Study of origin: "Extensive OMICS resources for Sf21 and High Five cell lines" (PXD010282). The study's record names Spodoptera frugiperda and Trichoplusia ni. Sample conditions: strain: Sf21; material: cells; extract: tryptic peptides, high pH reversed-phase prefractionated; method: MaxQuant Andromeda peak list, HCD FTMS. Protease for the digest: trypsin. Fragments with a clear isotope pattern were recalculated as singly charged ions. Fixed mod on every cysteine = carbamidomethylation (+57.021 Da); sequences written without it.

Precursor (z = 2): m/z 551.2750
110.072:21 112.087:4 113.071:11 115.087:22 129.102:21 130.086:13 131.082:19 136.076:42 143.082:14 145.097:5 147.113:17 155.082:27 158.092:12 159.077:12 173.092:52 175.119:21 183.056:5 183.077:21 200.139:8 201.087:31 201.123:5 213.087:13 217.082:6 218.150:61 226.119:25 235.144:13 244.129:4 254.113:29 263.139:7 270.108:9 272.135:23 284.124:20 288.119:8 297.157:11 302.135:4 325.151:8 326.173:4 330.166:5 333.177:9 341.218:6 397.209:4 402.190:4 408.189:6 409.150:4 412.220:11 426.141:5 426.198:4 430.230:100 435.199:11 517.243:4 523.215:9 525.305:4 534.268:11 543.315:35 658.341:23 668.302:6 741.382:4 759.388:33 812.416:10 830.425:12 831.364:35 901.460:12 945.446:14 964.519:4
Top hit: EAAATDLPDAK, 0.99
Mods: none
Molecular formula: C46H76N12O19
Calculated monoisotopic mass: 1100.5350 Da
Precursor mass error: +0.4 ppm
Bond coverage: 9 of 10
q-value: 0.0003
Precursor neutral mass: 1100.535 Da
Residues the ladder does not order: E1-A2
Fragment matches:
110.072 21 ?
112.087 4 ?
113.071 11 ?
115.087 22 internal AA-CO
129.102 21 y1-H2O
130.086 13 y1-NH3
131.082 19 ?
136.076 42 ?
143.082 14 internal AA
145.097 5 ?
147.113 17 y1
155.082 27 ?
158.092 12 ?
159.077 12 ?
173.092 52 a2
175.119 21 ?
183.056 5 ?
183.077 21 b2-H2O
200.139 8 y2-H2O
201.087 31 b2
201.123 5 y2-NH3
213.087 13 internal PD
217.082 6 internal TD
218.150 61 y2
226.119 25 ?
235.144 13 ?
244.129 4 a3
254.113 29 b3-H2O
263.139 7 ?
270.108 9 internal ATD-H2O
272.135 23 ?
284.124 20 internal PDA
288.119 8 internal ATD
297.157 11 ?
302.135 4 ?
325.151 8 b4-H2O
326.173 4 internal DLP
330.166 5 internal TDL
333.177 9 y3
341.218 6 ?
397.209 4 internal LPDA
402.190 4 ?
408.189 6 ?
409.150 4 ?
412.220 11 y4-H2O
426.141 5 ?
426.198 4 b5-H2O
430.230 100 y4
435.199 11 ?
517.243 4 ?
523.215 9 ?
525.305 4 y5-H2O
534.268 11 ?
543.315 35 y5
658.341 23 y6
668.302 6 ?
741.382 4 y7-H2O
759.388 33 y7
812.416 10 y8-H2O
830.425 12 y8
831.364 35 ?
901.460 12 y9
945.446 14 ?
964.519 4 ?